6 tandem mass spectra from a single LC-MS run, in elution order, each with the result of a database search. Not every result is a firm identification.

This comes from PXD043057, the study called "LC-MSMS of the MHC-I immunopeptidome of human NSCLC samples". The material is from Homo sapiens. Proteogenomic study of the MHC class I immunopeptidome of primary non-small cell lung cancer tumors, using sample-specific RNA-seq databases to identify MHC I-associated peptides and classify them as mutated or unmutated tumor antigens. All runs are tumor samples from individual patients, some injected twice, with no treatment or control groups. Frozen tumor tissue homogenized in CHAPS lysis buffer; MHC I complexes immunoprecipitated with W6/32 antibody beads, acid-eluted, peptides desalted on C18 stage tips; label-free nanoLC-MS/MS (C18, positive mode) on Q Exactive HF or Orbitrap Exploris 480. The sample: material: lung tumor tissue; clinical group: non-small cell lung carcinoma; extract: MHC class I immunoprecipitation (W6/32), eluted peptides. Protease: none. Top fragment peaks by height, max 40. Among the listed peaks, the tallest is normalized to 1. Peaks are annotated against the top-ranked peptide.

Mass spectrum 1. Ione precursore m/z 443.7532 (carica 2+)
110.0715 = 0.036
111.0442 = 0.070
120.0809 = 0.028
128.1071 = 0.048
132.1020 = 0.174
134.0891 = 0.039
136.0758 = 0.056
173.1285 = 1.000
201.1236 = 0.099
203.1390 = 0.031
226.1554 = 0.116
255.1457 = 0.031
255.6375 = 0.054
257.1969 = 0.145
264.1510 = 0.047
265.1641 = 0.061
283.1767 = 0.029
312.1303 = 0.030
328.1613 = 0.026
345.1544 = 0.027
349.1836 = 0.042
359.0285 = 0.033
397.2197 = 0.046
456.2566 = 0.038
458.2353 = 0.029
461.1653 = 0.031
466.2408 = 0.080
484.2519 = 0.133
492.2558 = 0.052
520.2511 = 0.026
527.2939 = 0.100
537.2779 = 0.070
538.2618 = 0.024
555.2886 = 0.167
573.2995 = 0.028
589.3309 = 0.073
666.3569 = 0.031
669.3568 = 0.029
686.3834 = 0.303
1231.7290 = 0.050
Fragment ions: 132.1020: y1, 173.1285: a2, 201.1236: b2, 203.1390: y2, 226.1554: int(PK), 283.1767: int(PKG), 397.2197: int(PKGN), 484.2519: int(PKGNS), 555.2886: int(PKGNSA), 589.3309: y6, 666.3569: b7-H2O, 669.3568: y7-NH3, 686.3834: y7
Match: SIPKGNSAL
Estimated probability: 85%
Other possibilities: another sequence or form (confidence 15%)

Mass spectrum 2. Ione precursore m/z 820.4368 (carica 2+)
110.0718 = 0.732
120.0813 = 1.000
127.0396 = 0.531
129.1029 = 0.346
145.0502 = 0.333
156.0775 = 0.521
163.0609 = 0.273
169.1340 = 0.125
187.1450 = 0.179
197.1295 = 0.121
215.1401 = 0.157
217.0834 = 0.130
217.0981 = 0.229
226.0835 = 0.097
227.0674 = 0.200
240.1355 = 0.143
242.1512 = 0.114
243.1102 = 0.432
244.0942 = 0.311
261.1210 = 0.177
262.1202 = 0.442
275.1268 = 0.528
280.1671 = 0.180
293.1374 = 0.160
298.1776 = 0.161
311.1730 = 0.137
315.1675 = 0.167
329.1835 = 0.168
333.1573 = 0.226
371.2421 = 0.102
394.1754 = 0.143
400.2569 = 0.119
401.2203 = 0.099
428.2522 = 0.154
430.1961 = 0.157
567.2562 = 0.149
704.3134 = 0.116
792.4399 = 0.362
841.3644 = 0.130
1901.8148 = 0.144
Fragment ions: 187.1450: a2, 197.1295: b2-H2O, 215.1401: b2, 243.1102: y2-H2O, 244.0942: y2-NH3, 261.1210: y2, 311.1730: b3-H2O, 329.1835: b3, 400.2569: a4, 428.2522: b4
Match: ITNVVEANQPVTIQN
Estimated probability: 85%
Other possibilities: another sequence or form (confidence 15%)

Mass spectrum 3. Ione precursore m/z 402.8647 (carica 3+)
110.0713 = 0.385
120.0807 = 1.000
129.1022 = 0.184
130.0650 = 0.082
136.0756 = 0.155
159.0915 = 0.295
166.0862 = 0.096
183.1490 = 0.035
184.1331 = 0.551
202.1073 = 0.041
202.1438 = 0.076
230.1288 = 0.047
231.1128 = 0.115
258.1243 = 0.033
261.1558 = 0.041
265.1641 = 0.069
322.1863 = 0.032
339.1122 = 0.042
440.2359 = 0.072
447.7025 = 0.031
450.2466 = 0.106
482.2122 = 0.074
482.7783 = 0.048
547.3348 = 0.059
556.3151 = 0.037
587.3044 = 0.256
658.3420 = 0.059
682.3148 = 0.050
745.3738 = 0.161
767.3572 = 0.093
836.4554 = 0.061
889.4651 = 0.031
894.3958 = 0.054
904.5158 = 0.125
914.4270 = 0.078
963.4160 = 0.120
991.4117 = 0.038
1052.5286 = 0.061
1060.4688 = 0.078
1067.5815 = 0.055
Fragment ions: no ion series assigned
Match: unassigned

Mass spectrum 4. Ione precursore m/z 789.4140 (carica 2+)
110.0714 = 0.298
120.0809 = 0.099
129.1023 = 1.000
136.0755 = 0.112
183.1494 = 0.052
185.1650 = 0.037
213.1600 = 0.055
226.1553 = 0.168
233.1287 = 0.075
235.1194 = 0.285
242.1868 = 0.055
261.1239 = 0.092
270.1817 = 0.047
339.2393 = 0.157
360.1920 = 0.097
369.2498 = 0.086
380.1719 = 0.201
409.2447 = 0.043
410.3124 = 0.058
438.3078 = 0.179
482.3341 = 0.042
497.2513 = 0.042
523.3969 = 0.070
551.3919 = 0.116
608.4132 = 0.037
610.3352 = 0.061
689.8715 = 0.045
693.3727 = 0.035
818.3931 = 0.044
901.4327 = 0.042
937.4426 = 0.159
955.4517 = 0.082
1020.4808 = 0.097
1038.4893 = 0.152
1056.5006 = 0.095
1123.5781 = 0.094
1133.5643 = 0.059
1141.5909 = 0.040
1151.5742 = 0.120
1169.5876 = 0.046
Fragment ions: 110.0714: Imm-H, 136.0755: Imm-Y, 235.1194: b2, 360.1920: int(PYV), 380.1719: b3-H2O, 409.2447: y3, 497.2513: b4, 610.3352: b5, 689.8715: b12-H2O^2+, 693.3727: b6-H2O, 937.4426: b8-H2O, 955.4517: b8, 1038.4893: b9-H2O, 1056.5006: b9, 1141.5909: a10, 1151.5742: b10-H2O, 1169.5876: b10
Match: HPYVLTEDTLKVY
Estimated probability: 98%

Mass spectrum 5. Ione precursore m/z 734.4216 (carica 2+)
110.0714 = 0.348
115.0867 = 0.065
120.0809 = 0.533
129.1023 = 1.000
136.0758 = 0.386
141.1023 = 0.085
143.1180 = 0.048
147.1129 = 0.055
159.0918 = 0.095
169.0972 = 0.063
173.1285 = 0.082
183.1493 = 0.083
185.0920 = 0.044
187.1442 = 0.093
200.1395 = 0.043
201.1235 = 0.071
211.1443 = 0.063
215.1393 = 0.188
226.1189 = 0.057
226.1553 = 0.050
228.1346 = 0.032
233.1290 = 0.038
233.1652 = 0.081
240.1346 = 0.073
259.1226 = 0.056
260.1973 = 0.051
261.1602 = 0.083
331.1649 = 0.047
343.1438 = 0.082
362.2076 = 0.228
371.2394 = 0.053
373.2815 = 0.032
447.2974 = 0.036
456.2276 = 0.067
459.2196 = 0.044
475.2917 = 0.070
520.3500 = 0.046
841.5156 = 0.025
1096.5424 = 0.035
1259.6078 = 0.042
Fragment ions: no ion series assigned
Match: no peptide assigned

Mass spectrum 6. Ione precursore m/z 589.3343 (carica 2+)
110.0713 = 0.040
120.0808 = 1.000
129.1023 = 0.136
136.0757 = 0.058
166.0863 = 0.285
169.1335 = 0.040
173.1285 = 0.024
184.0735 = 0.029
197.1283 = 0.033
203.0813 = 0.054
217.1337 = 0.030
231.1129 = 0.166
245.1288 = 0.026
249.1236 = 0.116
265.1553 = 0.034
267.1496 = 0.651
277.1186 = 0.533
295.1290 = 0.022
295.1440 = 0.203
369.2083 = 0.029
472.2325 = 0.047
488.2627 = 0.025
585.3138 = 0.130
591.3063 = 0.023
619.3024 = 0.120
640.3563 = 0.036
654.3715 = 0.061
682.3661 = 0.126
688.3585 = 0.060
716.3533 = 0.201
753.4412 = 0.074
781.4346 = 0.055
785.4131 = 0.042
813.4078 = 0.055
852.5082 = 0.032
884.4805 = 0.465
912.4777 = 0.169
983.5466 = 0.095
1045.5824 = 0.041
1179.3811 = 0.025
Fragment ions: no ion series assigned
Match: no peptide assigned
Seems to contain ions of: MPSRFPPVVF (2+), giving 166.0863: y1, 265.1553: y2, 472.2325: b4, 619.3024: b5, 716.3533: b6, 813.4078: b7, 912.4777: b8, 1045.5824: y9